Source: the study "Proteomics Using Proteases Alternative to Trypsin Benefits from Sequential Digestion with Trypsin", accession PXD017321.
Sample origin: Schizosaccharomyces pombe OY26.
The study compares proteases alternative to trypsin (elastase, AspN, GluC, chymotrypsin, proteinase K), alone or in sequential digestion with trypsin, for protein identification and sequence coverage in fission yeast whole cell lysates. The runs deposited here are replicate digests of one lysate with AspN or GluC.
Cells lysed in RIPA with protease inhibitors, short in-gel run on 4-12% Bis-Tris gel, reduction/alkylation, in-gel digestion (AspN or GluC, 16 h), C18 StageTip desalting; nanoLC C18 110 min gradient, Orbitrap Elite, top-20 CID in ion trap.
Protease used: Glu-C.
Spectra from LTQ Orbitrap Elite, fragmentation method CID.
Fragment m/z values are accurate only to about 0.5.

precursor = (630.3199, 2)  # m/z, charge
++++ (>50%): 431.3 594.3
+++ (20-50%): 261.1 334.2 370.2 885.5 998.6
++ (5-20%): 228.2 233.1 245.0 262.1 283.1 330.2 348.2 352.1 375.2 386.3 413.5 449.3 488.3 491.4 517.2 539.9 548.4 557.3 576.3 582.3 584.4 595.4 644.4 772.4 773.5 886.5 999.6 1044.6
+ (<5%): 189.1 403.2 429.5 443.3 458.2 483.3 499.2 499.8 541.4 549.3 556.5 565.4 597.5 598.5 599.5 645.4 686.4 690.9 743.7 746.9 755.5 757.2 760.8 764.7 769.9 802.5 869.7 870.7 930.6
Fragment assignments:
| m/z | ion |
|---|---|
| 375.2 | y_3 |
| 488.3 | y_4 |
| 802.5 | y_6 |
| 930.6 | y_7 |
| 1044.6 | y_8 |
| 330.2 | b_3 |
| 458.2 | b_4 |
| 644.4 | b_5 |
| 772.4 | b_6 |
| 885.5 | b_7 |
| 998.6 | b_8 |
| 245.0 | y_2-NH3 |
| 755.5 | b_6-NH3 |
| 773.5 | b_6 M+1 |
| 886.5 | b_7 M+1 |
| 999.6 | b_8 M+1 |
First choice: SQNKWQLLNE
Estimated confidence: 99%
Competing matches: nothing close
Elemental formula: C55H86N16O18; Calculated mass: 1258.6306 Da; Explained intensity: 24%; Protein match: Protein transport protein sec13 (sec13, O94319); Location: 285-294; Organism: Schizosaccharomyces pombe; Order taken from the database: S1-Q2, N9-E10